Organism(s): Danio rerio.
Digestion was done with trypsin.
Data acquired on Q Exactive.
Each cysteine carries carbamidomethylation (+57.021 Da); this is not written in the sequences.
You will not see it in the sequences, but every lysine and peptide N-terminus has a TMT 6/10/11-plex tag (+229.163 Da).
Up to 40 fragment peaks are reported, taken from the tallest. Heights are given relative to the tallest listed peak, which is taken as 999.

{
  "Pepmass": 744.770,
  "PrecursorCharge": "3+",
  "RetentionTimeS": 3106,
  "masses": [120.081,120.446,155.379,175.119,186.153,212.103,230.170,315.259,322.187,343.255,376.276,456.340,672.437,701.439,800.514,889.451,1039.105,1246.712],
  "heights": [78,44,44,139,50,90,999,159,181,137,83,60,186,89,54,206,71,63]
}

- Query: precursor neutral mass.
  The value is 2231.288 Da, the product of (m/z − 1.00728) and 3.

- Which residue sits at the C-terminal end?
  R (arginine).

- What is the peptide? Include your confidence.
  {"ILSGTVSVKPNVQEFR": "99%"}

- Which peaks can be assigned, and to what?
  imm. F (120.081), y1 (175.119), int PN (212.103), tag ion (230.170), a1 (315.259), y2 (322.187), b1 (343.255), b2 (456.340), b9(2+) (672.437), b5 (701.439), b6 (800.514), y7 (889.451), y8 (1246.712)

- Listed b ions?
  b1, b2, b5, b6 and b9.

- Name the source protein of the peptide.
  Flavin-containing monooxygenase (si:dkey-239i20.2, Q5TZD3), residues 293 to 308 (not unique: other genes encoding it, 1).

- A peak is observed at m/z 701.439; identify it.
  At m/z 701.439 the ion is b5, which denotes the first 5 residues (ILSGT), charge 1+.

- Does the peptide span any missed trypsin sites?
  Zero.